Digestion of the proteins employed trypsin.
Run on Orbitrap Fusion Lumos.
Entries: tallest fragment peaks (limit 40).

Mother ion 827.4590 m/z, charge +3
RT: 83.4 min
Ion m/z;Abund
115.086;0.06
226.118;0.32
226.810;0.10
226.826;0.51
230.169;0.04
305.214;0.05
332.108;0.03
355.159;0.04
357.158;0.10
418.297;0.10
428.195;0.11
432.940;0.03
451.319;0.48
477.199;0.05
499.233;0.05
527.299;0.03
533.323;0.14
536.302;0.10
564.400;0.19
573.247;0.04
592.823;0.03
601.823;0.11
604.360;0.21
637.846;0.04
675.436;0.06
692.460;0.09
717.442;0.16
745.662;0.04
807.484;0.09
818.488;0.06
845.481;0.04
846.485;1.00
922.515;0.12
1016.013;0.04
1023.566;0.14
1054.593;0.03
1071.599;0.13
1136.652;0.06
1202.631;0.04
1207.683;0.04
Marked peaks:
451.319  y1
564.400  y2
692.460  y3
807.484  y4
922.515  y5
1023.566  y6
1136.652  y7
1207.683  y8
418.297  b1
533.323  b2
604.360  b3
717.442  b4
846.485  b5
1071.599  b7
1202.631  b8
675.436  y3-NH3
818.488  a5
226.118  PQ internal
332.108  TDD internal
355.159  EPQ internal
357.158  PQM internal
428.195  PQMA internal
499.233  PQMAA internal
305.214  tag ion
Peptide: (tmtpro)-IN(deam)ALEPQMAALTDDQLK(tmtpro)
Chance of being right: 0.99
Other possibilities: -
Precursor error: +2.5 ppm | Matched intensity: 74% | Bond coverage: 15 of 16 | Protein match: Protein translocase subunit SecA (secA, Q6MR29) | Position in protein: 28-44 | Protein's organism: Bdellovibrio bacteriovorus | Neutral mass: 2479.355 Da